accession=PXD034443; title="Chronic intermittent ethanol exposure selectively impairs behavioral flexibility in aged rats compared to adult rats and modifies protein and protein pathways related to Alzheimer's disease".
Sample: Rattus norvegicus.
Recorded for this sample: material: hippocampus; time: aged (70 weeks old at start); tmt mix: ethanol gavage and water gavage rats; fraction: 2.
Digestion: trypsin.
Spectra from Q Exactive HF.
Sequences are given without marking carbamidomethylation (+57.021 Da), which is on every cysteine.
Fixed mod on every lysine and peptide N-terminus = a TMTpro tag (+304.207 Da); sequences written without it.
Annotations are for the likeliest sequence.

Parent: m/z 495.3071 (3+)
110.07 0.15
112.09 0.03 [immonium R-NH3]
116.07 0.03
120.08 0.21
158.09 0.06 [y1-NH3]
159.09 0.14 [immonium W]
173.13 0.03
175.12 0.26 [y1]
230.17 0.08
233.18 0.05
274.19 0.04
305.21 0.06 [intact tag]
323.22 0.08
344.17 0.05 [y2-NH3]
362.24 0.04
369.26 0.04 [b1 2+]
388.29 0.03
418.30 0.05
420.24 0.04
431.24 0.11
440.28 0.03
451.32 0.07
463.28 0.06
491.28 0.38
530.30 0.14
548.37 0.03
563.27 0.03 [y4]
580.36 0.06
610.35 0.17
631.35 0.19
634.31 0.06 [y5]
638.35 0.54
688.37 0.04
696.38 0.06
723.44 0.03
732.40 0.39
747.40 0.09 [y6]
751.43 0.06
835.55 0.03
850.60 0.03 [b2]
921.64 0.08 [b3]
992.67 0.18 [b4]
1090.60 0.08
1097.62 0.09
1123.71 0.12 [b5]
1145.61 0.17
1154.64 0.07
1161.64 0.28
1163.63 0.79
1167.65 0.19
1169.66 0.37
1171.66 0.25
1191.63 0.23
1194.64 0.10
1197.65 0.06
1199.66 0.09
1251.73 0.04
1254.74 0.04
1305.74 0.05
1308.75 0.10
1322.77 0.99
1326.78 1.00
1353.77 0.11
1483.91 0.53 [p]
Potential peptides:
  KIAAMWR - strong
Modifications: only the fixed ones
Chemical formula: C56[13C]14H116N14[15N]4O14S
Theoretical neutral mass: 1482.8990 Da
Precursor error: +0.3 ppm
Explained intensity: 17%
Source protein: Transcription factor A, mitochondrial (Tfam, Q91ZW1)
Observed mass: 1482.899 Da